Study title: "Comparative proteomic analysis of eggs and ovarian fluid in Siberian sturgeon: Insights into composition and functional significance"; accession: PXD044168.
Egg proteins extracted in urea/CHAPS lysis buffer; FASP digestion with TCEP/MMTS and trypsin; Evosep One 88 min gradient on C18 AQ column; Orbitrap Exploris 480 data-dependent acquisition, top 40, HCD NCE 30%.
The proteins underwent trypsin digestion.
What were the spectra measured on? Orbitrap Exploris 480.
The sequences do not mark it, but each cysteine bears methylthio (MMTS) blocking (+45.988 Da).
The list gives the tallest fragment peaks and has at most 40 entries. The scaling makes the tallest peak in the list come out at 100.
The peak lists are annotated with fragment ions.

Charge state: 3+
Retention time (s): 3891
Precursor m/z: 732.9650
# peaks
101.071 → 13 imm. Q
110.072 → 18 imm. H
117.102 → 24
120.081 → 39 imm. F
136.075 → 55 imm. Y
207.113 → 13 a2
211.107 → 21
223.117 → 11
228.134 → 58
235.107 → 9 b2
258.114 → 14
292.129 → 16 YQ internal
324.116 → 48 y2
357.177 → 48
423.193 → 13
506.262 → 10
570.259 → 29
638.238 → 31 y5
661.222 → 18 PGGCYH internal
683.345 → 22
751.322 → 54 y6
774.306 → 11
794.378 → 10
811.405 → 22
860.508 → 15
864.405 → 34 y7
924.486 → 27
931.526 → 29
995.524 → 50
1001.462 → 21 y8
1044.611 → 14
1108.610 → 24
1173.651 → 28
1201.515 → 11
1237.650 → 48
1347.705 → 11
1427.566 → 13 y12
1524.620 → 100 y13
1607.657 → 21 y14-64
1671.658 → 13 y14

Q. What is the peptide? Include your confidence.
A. FSYQM(+15.99)PGGCYHILAQDCR
Estimated confidence: secure, 99%
Probably mixed in: VQEIALQIFM(+15.99)EK (2+, m/z 732.89): 228.134 is b2, 357.177 is b3, 423.193 is y3, 570.259 is y4, 683.345 is y5, 811.405 is y6, 924.486 is y7, 995.524 is y8, 1108.610 is y9, 1237.650 is y10